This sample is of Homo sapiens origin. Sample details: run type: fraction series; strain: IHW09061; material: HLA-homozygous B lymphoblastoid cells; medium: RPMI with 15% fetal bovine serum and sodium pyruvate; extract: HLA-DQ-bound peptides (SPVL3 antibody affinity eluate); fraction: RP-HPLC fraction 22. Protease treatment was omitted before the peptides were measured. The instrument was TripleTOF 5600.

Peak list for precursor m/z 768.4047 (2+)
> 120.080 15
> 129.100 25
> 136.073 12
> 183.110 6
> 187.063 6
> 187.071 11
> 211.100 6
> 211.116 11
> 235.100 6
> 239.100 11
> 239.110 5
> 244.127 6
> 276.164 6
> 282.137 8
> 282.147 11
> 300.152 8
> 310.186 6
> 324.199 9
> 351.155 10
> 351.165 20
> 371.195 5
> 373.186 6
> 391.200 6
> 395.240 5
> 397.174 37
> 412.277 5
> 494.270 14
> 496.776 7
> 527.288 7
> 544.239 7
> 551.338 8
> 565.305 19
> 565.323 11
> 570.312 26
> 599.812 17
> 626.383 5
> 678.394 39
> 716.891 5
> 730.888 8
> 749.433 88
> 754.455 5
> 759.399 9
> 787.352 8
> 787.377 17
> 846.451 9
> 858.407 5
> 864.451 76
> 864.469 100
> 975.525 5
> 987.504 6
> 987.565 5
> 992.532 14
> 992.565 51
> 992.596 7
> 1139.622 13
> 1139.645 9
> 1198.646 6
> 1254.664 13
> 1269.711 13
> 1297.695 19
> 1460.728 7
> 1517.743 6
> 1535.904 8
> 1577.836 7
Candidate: [Gln->pyro-Glu]-QVADFKDALARVYG
Certainty: 0.99
Formula: C70H106N18O21 | Share of listed intensity explained: 63% | Bonds covered: 12 of 13 | Protein match: Ribonuclease T2 (RNASET2, O00584) | Stretches of unproven order: Q1-V2
Peak labels:
imm. F 120.080
imm. Y 136.073
a2 183.110
int(AD) 187.071
b2 211.100
y2 239.100
int(KD) 244.127
b3 282.147
int(DAL) 300.152
int(DALA) 371.195
int(DFK) 391.200
b4 397.174
y4 494.270
y9(2+) 496.776
b5 544.239
y5 565.305
y10(2+) 570.312
b11(2+) 599.812
y6 678.394
b13(2+) 730.888
y7 749.433
parent-H2O(2+) 759.399
b7 787.352
y8-H2O 846.451
b8 858.407
y8 864.451
y9-NH3 975.525
y9 992.565
y10 1139.622
b11 1198.646
y11 1254.664
a12 1269.711
b12 1297.695
b13 1460.728